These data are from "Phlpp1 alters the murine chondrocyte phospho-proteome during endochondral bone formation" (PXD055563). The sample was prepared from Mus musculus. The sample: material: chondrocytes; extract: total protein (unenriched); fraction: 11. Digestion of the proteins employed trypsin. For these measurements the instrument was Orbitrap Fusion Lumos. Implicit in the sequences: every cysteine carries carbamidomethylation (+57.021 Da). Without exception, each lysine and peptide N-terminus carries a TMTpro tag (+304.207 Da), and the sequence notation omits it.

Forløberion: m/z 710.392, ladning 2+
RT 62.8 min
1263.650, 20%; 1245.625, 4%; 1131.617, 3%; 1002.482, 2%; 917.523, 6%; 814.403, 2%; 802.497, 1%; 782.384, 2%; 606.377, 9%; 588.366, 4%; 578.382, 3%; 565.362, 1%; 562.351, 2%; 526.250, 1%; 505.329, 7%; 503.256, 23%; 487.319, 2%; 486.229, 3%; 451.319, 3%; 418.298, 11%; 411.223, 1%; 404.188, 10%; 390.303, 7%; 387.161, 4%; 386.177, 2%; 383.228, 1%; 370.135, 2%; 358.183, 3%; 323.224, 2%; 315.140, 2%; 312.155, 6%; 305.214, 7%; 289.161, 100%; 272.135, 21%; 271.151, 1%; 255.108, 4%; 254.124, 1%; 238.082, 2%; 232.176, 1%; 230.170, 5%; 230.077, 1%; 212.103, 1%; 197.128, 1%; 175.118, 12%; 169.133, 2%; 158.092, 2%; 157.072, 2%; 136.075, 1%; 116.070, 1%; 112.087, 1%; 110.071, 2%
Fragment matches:
* 112.087 = R-NH3 immonium
* 158.092 = y1-NH3
* 169.133 = PV-CO internal
* 175.118 = y1
* 197.128 = PV internal
* 230.077 = N(deam)N internal
* 271.151 = y2-H2O
* 272.135 = y2-NH3
* 289.161 = y2
* 305.214 = whole tag
* 312.155 = PVD internal
* 386.177 = y3-H2O
* 387.161 = y3-NH3
* 390.303 = a1
* 404.188 = y3
* 411.223 = PVDV internal
* 418.298 = b1
* 486.229 = y4-NH3
* 487.319 = b2-H2O
* 503.256 = y4
* 505.329 = b2
* 526.250 = PVDVN(deam) internal
* 578.382 = a3
* 588.366 = b3-H2O
* 606.377 = b3
* 802.497 = b5
* 814.403 = y7
* 917.523 = b6
* 1002.482 = y9
* 1131.617 = b8
Call: ISTPVDVN(deam)NR (confidence 99%)
Chemical formula: C54[13C]7H103N15[15N]2O21
Intensity explained: 81%
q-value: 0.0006
Protein: T-complex protein 1 subunit gamma (Cct3, P80318)
Protein positions: 140-149
Measured neutral mass: 1418.769 Da